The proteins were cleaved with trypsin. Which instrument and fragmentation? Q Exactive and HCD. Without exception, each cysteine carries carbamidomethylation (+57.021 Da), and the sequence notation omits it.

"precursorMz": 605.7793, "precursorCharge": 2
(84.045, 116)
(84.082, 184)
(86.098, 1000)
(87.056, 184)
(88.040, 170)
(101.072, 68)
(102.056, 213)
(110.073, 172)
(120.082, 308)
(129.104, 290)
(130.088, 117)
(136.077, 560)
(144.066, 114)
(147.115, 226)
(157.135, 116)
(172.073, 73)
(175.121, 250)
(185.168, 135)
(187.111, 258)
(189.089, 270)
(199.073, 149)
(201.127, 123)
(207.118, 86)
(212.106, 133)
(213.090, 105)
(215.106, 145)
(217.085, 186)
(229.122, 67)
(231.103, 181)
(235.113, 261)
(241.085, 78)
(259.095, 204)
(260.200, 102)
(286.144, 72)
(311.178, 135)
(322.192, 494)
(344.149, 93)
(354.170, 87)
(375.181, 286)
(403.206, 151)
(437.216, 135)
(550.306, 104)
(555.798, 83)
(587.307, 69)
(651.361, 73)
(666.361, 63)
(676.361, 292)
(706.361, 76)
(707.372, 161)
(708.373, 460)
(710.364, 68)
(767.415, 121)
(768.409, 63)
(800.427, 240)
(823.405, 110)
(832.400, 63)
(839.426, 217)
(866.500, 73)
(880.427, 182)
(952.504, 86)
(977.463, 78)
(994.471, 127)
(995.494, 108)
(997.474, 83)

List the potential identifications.
DTNGDGTIDFR
Confidence in the match: 99%

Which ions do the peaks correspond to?
175.12 y1, 322.19 y2, 437.22 y3, 550.31 y4, 651.36 y5, 708.37 y6, 823.41 y7, 880.43 y8, 994.47 y9, 217.09 b2, 199.07 b2-H2O, 88.04 a1, 189.09 a2, 86.10 imm L/I, 87.06 imm N, 120.08 imm F

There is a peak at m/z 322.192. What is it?
It is y2 at m/z 322.192: the last 2 residues (FR), charge 1+.

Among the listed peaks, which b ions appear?
b2.

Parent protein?
Hippocalcin-like protein 1 (HPCAL1, P37235), residues 73 to 83.

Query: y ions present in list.
y1, y2, y3, y4, y5, y6, y7, y8 and y9.